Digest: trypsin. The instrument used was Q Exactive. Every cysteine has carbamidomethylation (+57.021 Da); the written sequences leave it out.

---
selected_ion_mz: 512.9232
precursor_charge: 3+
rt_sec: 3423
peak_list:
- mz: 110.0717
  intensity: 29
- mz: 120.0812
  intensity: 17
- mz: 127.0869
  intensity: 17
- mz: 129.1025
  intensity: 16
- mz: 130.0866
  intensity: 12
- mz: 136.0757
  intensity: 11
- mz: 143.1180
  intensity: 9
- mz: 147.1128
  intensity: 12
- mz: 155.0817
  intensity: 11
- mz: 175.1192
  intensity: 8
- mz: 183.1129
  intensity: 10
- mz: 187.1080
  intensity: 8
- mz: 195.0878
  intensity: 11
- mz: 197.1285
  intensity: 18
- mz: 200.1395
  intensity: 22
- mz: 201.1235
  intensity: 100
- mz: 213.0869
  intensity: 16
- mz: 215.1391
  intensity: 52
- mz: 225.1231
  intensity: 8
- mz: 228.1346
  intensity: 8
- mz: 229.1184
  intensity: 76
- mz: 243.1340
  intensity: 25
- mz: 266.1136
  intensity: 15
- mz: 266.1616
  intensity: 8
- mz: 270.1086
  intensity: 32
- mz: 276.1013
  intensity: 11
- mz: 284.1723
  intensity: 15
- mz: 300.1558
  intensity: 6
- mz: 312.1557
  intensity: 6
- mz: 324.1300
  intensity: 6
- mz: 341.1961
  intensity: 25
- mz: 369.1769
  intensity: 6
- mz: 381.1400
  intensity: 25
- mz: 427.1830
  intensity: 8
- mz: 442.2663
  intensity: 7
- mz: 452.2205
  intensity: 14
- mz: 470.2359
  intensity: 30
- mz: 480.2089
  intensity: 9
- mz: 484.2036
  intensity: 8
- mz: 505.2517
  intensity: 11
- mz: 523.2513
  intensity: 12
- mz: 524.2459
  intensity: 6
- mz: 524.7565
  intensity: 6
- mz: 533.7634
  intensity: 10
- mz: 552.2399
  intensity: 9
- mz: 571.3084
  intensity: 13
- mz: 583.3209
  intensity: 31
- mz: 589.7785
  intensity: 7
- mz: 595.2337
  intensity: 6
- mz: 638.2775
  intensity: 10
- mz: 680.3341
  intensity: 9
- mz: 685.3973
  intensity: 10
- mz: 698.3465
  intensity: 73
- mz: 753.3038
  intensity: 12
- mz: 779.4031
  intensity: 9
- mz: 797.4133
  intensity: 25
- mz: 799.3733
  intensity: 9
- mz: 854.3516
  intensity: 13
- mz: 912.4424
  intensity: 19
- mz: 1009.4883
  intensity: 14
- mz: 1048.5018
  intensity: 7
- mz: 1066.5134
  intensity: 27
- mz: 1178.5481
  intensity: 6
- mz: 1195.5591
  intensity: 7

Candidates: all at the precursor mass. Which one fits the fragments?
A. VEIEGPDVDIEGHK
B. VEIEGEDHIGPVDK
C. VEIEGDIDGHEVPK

Option A: VEIEGPDVDIEGHK. Matched ions (b and y): 14 for A, 7 for B and 7 for C.

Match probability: 99%
Peak assignments: 110.0717 = H immonium; 127.0869 = int. GP-CO; 129.1025 = y1-H2O; 130.0866 = y1-NH3; 147.1128 = y1; 155.0817 = int. GP; 195.0878 = int. GH; 201.1235 = a2; 213.0869 = int. PD; 215.1391 = int. EI-CO; 225.1231 = int. EI-H2O; 229.1184 = b2; 243.1340 = int. EI; 266.1616 = y2-H2O; 270.1086 = int. GPD; 284.1723 = y2; 300.1558 = int. IEG; 312.1557 = int. PDV; 324.1300 = int. EGH; 341.1961 = y3; 369.1769 = int. GPDV; 427.1830 = int. PDVD; 452.2205 = y4-H2O; 470.2359 = y4; 505.2517 = y9²⁺; 524.7565 = y10-H2O²⁺; 533.7634 = y10²⁺; 583.3209 = y5; 680.3341 = y6-H2O; 698.3465 = y6; 779.4031 = y7-H2O; 797.4133 = y7; 912.4424 = y8; 1009.4883 = y9; 1048.5018 = y10-H2O; 1066.5134 = y10; 1178.5481 = b11-H2O; 1195.5591 = y11